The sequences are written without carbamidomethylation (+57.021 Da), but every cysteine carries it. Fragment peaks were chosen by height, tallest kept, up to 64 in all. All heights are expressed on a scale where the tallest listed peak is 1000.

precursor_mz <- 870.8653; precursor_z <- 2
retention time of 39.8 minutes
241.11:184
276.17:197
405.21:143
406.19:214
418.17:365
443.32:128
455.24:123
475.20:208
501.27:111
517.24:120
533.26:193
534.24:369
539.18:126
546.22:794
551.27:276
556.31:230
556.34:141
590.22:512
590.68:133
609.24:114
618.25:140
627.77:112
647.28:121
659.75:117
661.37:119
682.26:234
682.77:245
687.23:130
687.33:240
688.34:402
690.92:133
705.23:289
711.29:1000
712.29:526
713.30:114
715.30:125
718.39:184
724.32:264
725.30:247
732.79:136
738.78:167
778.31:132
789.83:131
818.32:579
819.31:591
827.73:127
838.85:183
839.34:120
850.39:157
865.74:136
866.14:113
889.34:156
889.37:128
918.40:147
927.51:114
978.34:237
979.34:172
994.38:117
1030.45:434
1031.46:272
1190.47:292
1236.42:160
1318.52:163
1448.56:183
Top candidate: LVPDMMDDICQEQF
Probability correct: 90%
PTMs: only the fixed ones
Matched intensity: 32%
Bond coverage: 5 of 13
Protein's organism: Homo sapiens
Explained peaks: y5 = 711.29 | y5 isotope = 712.29 | b9 = 1030.45 | y4-NH3 = 534.24 | b10 = 1190.47 | y4 = 551.27 | b9 isotope = 1031.46 | b6 = 687.33 | b5 = 556.31 | y3-NH3 = 406.19 | y2-H2O = 276.17 | y4-H2O = 533.26 | b11 = 1318.52 | a8 = 889.34 | y3-H2O = 405.21

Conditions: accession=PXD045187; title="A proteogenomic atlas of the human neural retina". Sample: Homo sapiens. Experimental condition: material: neural retina; clinical group: healthy (no visual impairment). Peptides were generated by digestion with chymotrypsin. Spectra were acquired on timsTOF Pro 2. Fragment tolerance: 0.5 m/z.